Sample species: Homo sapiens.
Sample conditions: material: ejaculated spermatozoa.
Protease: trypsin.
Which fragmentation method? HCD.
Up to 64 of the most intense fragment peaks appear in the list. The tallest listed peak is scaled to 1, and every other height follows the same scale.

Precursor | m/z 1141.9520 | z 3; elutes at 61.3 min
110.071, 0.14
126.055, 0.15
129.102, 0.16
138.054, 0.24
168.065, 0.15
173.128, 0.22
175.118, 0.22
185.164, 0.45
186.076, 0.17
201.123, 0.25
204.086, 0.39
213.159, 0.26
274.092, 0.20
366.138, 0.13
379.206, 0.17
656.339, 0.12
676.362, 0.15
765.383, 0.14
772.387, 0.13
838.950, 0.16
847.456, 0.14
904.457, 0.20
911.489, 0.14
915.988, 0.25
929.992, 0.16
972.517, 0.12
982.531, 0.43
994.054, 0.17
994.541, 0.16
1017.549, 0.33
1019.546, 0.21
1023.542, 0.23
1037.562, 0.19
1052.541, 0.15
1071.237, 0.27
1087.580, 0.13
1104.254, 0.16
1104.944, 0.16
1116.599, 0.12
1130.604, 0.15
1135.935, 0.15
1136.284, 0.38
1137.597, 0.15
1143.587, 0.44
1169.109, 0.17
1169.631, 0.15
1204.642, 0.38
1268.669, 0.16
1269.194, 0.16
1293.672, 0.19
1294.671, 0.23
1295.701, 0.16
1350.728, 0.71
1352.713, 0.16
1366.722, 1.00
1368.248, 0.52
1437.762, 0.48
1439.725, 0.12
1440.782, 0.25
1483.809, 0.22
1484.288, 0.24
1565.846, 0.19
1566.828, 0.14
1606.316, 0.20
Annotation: 175.118: y1, 904.457: y7, 1017.549: y8, 1116.599: y9, 1350.728: y11, 1437.762: y12, 1565.846: y13, 847.456: y14++, 915.988: y15++, 972.517: y16++, 1087.580: y18++, 1169.109: y19++, 1204.642: y20++, 1268.669: y21++, 1366.722: y23++, 1483.809: y25++, 1606.316: y28++, 1104.254: y29+++, 213.159: b2, 929.992: b17++, 994.054: b18++, 1037.562: b19++, 1440.782: b26++, 838.950: y14-NH3++, 185.164: a2, 1135.935: prec-H2O+++, 1136.284: prec-NH3+++, 173.128: int. VT-CO, 201.123: int. VT, 379.206: int. LHQ, 110.071: immonium H
Sequence: IVGSTSFPVKAYVMLHQKSPHVLC(cam)VTQQLR
Match probability: 99%
Elemental formula: C154H251N43O41S2; Monoisotopic mass: 3422.8319 Da; Share of listed intensity explained: 55%; Taxon: Homo sapiens; Observed mass: 3422.834 Da; Order taken from the database: G3-T5, S6-F7, P8-V9, V13-M14, P20-H21, C24-T26, Q27-L29